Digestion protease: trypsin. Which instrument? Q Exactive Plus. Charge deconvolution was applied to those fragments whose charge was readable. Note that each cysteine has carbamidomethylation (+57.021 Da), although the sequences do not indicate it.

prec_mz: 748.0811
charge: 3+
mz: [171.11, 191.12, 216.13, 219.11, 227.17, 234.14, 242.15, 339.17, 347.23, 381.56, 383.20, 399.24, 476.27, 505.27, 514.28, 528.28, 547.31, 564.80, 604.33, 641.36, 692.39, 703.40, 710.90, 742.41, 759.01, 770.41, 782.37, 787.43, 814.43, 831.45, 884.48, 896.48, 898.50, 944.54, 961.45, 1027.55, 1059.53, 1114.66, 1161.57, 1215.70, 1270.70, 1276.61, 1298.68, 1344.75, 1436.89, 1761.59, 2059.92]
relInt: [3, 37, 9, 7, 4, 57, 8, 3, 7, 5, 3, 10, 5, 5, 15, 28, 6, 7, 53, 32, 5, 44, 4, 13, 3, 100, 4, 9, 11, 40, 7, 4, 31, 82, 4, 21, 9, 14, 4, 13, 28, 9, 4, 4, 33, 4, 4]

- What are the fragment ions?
  171.11 -> int. GI; 191.12 -> b3-H2O^2; 216.13 -> y2-H2O; 227.17 -> int. IL; 234.14 -> y2; 242.15 -> int. LQ; 347.23 -> y3; 399.24 -> b3; 476.27 -> y4; 505.27 -> b8-H2O^2; 514.28 -> b8^2; 528.28 -> b4; 547.31 -> y5; 564.80 -> b9^2; 604.33 -> y6; 641.36 -> b5; 703.40 -> y7; 742.41 -> p-NH3^3; 770.41 -> b6; 814.43 -> y8-NH3; 831.45 -> y8; 898.50 -> b7; 944.54 -> y9; 1027.55 -> b8; 1114.66 -> y11; 1215.70 -> y12; 1270.70 -> a11; 1298.68 -> b11; 1344.75 -> y13

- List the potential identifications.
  {"RLEELEKETGILQVGAEISK": "99%"}

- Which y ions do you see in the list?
  y2, y3, y4, y5, y6, y7, y8, y9, y11, y12 and y13.